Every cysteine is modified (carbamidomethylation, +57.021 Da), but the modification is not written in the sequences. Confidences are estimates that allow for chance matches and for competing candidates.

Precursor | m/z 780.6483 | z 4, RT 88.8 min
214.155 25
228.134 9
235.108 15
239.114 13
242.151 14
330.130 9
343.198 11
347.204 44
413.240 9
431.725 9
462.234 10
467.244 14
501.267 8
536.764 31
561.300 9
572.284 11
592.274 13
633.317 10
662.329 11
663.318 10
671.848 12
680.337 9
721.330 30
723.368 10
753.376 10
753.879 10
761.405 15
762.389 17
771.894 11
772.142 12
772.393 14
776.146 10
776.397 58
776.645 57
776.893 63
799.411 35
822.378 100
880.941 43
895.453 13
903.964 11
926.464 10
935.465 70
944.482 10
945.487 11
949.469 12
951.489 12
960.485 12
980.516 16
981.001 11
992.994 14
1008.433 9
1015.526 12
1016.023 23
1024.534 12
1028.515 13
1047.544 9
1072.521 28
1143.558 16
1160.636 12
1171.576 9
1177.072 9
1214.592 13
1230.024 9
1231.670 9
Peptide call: QLTHEAVTALASHYGLNVAAHLTCVDATR
Certainty: firm, 99%
Modifications: only the fixed ones | Monoisotopic mass: 3118.5618 Da | Precursor error: +0.7 ppm | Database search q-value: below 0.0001 | Residues the ladder does not order: Q1-L2, H4-A6, V7-A9, G15-N17, A27-R29
Matched peaks: {"214.155": "a2", "228.134": "int. LN", "239.114": "int. TH", "242.151": "b2", "343.198": "b3", "347.204": "y3", "431.725": "b8-18^2", "462.234": "y4", "467.244": "b9-18^2", "536.764": "y9^2", "561.300": "y5", "572.284": "y10^2", "592.274": "b5-17", "633.317": "y17^3", "662.329": "y18^3", "663.318": "b6-17", "671.848": "b13-17^2", "680.337": "b6", "721.330": "y6", "753.376": "b14-17^2", "753.879": "b14-17^2 isotope", "776.146": "parent-18^4", "776.397": "parent-17^4", "776.645": "parent-17^4 isotope", "776.893": "parent-17^4 2nd isotope", "799.411": "y15^2", "822.378": "y7", "880.941": "y16^2", "895.453": "b17-17^2", "903.964": "b17^2", "926.464": "y26^3", "935.465": "y8", "944.482": "b18-18^2", "949.469": "y17^2", "951.489": "b9", "992.994": "y18^2", "1015.526": "b20-18^2", "1016.023": "b20-17^2", "1024.534": "b20^2", "1028.515": "y19^2", "1047.544": "b10-17", "1072.521": "y9", "1143.558": "y10", "1214.592": "y11"}

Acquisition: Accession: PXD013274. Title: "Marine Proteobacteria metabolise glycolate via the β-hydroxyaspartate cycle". Derived from Paracoccus denitrificans PD1222. Sample conditions: strain: PD1222; material: cells; time: mid-exponential phase; extract: SDS lysate, tryptic peptides (SP3). The digesting enzyme was trypsin. The instrument in this experiment was Q Exactive.